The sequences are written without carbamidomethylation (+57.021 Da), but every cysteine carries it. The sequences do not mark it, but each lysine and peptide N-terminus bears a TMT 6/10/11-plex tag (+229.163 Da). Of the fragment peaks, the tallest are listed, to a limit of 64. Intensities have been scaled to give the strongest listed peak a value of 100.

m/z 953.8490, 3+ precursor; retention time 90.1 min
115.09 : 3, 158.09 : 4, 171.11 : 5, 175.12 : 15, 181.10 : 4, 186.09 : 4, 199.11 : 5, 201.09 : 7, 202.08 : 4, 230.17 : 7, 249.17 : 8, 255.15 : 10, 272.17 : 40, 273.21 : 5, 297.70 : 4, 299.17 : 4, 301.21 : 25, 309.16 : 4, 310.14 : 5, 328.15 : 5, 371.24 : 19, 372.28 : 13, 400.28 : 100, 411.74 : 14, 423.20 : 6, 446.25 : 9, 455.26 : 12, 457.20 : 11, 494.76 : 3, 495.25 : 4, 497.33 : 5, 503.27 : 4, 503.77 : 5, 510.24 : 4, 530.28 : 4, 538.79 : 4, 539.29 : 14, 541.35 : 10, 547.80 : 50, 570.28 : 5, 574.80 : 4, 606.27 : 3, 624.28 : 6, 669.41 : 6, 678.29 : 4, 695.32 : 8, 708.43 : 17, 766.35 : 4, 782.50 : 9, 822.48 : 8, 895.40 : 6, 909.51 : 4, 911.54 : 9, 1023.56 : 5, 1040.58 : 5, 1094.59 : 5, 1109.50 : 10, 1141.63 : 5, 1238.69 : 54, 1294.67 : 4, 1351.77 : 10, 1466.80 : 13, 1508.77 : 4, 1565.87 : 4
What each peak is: 175.12 (y1 +R), 272.17 (y2 +P), 371.24 (y3 +V), 541.35 (y5 +GL), 669.41 (y6 +Q), 782.50 (y7 +L), 911.54 (y8 +E), 1040.58 (y9 +E), 1141.63 (y10 +T), 1238.69 (y11 +P), 1351.77 (y12 +L), 1466.80 (y13 +D), 1565.87 (y14 +V), 301.21 (b1 +A), 400.28 (b2 +V), 497.33 (b3 +P), 708.43 (b5 +PN), 822.48 (b6 +N), 909.51 (b7 +S), 1023.56 (b8 +N), 1094.59 (b9 +A), 1294.67 (b11 +AE), 1508.77 (b13 +VD), 158.09 (y1-NH3), 255.15 (y2-NH3), 273.21 (a1), 372.28 (a2), 171.11 (int(GL)), 181.10 (int(PT-H2O)), 186.09 (int(NA)), 199.11 (int(PT)), 201.09 (int(AE)), 202.08 (int(NS)), 299.17 (int(LQG)), 309.16 (int(PPN)), 310.14 (int(PTE-H2O)), 328.15 (int(PTE)), 423.20 (int(PPNN)), 457.20 (int(PTEE)), 510.24 (int(PPNNS)), 570.28 (int(PTEEL)), 624.28 (int(PPNNSN)), 230.17 (intact tag)
Peptide candidates: {"AVPPNNSNAAEVDLPTEELQGLVPR": 0.99}
PTMs: only the fixed ones | Calculated mass: 2858.4977 Da | Precursor error: +9.6 ppm | Observed mass: 2858.525 Da | Order taken from the database: P4-N5, A10-E11, G21-L22

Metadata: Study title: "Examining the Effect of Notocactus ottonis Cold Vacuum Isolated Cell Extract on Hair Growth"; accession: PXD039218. Experimental condition: organism: Mus musculus; material: skin; treatment: vehicle (propylene glycol, ethanol, water); time: 1 week; fraction: 4. Peptides were generated by digestion with trypsin. For these measurements the instrument was Q Exactive and fragmentation was done by HCD.